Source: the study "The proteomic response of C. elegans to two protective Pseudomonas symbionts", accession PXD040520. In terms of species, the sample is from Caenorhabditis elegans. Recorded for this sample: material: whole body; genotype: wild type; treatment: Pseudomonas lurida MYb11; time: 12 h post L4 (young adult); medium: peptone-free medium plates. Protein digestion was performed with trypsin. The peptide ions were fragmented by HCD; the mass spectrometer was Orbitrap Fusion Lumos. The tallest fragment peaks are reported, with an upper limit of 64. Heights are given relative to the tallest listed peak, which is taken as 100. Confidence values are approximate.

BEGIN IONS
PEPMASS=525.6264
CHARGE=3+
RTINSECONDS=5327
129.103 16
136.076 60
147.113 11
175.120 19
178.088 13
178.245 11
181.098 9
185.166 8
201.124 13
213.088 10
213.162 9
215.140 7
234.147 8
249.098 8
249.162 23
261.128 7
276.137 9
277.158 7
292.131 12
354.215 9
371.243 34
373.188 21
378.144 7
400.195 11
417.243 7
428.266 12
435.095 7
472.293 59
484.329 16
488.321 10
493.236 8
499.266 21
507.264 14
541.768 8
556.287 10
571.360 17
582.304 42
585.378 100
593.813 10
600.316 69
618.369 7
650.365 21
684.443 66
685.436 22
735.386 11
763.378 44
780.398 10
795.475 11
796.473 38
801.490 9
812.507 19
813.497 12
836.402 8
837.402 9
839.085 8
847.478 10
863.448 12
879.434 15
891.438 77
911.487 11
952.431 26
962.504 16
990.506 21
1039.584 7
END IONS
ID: RNEVTYQVLTPVR (prob. 0.99)
Chemical formula: C69H115N21O21; Precursor error: -0.2 ppm; Share of listed intensity explained: 62%; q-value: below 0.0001; Source protein: Vacuolar protein sorting-associated protein 13 (vps-13a, Q94010); Species: Caenorhabditis elegans; Stretches of unproven order: R1-E3, P11-V12
Identified fragments:
imm Y	136.076
y1	175.120
int. VL-CO	185.166
int. VT	201.124
int. VL	213.162
int. LT	215.140
int. YQ	292.131
y3-NH3	354.215
y3	371.243
b6-H2O++	373.188
b3	400.195
y4	472.293
int. EVTY	493.236
b4	499.266
b5-H2O	582.304
y5	585.378
b10-H2O++	593.813
b5	600.316
y6	684.443
a6	735.386
b6	763.378
y7-NH3	795.475
y7	812.507
a7	863.448
b7	891.438
b8	990.506